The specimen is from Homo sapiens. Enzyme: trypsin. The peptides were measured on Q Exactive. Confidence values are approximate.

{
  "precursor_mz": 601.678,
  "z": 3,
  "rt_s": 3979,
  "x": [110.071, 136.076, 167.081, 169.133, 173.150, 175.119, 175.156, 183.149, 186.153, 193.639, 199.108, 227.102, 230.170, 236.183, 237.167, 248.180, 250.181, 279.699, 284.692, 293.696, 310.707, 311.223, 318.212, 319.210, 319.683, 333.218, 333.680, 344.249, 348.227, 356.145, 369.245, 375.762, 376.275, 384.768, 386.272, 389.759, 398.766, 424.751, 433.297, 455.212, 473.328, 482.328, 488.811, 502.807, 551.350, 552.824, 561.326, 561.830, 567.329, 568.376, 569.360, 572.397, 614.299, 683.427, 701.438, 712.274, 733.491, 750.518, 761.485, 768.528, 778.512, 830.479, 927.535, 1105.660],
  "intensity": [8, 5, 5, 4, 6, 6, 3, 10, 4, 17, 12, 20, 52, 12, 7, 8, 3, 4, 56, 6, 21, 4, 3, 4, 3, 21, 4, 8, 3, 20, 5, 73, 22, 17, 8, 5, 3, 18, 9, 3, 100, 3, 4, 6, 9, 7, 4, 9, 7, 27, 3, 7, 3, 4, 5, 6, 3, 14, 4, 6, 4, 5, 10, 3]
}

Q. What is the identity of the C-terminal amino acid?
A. Lysine, K.

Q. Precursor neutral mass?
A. Using (m/z − 1.00728) × 3, the mass is 1802.012 Da.

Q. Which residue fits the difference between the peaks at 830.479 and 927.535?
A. The residue mass of proline (P) is 97.053, which matches the gap of 97.056.

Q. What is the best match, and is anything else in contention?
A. [TMT6plex]-RLS[Phospho]PIPEEVPK[TMT6plex]
P(correct): 99%

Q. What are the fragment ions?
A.
  473.328 y2
  284.692 b3-98^2
  230.170 tag ion
  568.376 b3-98
  376.275 y1
  333.218 b4-98^2
  227.102 int PE
  356.145 int PEE
  193.639 b1^2
  199.108 int PE-28
  927.535 y6
  386.272 b1
  567.329 b8-98^2
  237.167 y2^2
  572.397 y3
  502.807 b7-98^2
  701.438 y4
  389.759 b5-98^2
  830.479 y5
  333.680 b3^2
  778.512 b5-98
  683.427 y4-18
  482.328 b2-17
  250.181 b2^2
  455.212 int PEEV